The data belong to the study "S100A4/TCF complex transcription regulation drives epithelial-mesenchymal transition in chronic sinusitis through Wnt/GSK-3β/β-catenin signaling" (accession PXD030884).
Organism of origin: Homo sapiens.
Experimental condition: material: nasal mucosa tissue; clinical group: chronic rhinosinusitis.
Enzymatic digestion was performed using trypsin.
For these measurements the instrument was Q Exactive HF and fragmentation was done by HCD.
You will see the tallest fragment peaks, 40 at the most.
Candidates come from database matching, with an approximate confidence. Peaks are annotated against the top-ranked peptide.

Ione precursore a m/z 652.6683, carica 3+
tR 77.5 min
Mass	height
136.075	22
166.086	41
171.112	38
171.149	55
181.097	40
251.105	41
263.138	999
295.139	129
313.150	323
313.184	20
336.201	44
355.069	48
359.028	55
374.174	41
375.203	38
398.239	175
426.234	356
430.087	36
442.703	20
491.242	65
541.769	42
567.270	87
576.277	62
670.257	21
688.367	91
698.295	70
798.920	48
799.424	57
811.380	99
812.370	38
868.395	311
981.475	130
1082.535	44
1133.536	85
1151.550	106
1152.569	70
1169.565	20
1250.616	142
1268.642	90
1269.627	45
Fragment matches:
y1	166.086
y2	263.138
y6	688.367
b3	336.201
b6	698.295
b7	811.380
b8	868.395
b9	981.475
b9^2	491.242
b10	1082.535
b10^2	541.769
b11	1169.565
b12	1268.642
b11-18	1151.550
b11-18^2	576.277
b12-18	1250.616
a2	171.149
int(LG)	171.112
int(PTN-18)	295.139
int(PTN)	313.150
int(PTNI)	426.234
Suggested sequence: VVHC(cam)SDLGLTSVPTNIPF
Estimated probability: 99%
Molecular formula: C87H138N22O27S
Monoisotopic mass: 1954.9822 Da
Precursor error: +0.4 ppm
Share of listed intensity explained: 77%
Cleavages seen: 10 of 17
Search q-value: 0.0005
Source protein: Asporin (ASPN, Q9BXN1)
Location: 85-102
Organism: Homo sapiens
Stretches of unproven order: V1-H3, C4-D6, P13-I16